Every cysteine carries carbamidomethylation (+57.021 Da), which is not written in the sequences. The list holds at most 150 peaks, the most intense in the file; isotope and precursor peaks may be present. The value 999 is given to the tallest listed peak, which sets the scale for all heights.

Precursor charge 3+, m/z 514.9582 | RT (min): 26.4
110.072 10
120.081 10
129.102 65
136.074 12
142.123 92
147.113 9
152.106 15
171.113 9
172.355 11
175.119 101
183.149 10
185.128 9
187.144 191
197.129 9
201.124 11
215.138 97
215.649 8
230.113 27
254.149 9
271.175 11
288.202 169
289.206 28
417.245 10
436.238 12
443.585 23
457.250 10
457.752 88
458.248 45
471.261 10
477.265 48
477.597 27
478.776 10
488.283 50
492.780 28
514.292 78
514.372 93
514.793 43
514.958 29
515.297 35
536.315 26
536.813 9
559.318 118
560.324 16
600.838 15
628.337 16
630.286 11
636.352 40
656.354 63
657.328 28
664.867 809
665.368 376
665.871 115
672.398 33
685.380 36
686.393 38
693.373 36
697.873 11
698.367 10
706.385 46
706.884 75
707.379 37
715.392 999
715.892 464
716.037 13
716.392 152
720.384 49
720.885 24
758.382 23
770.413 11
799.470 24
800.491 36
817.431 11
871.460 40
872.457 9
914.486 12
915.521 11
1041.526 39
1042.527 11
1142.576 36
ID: ITGAERDKLAAELR
Estimated probability: 0.99
Other contenders: none
PTMs: none; Monoisotopic mass: 1541.8526 Da; Mass error: +0.1 ppm; Intensity explained: 80%; Organism: Frankia alni
Fragment ions:
715.39 y13²⁺
664.87 y12²⁺
715.89 y13²⁺ M+1
665.37 y12²⁺ M+1
187.14 a2
288.20 y2
716.39 y13²⁺ M+2
559.32 y5
665.87 y12²⁺ M+2
175.12 y1
215.14 b2
706.88 y13-NH3²⁺
656.35 y12-NH3²⁺
488.28 y4
477.27 y13³⁺
706.39 y13-H2O²⁺
871.46 b8
636.35 y11²⁺
800.49 y7
515.30 prec³⁺ M+1
672.40 y6
514.96 prec³⁺
289.21 y2 M+1
492.78 b9²⁺
230.11 int. TGA
477.60 y13³⁺ M+1
536.32 y9²⁺
560.32 y5 M+1
628.34 b6
600.84 y10²⁺
436.24 b8²⁺
915.52 y8
271.18 y2-NH3
471.26 y4-NH3
417.25 y3
197.13 b2-H2O
254.15 b3-H2O
872.46 b8 M+1
185.13 int. LA
536.81 y9²⁺ M+1

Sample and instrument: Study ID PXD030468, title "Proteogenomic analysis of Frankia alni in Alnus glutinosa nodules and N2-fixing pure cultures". The sample comes from Frankia alni. Proteogenomic comparison of the nitrogen-fixing actinobacterium Frankia alni in symbiosis (Alnus glutinosa root nodules, 21 days after inoculation) with nitrogen-replete pure cultures grown on propionate and ammonium. Proteins were quantified by spectral counting to find those more or less abundant in nodules. The sample: strain: ACN14a. Digestion: trypsin. Measurements were performed with Q Exactive HF as the instrument.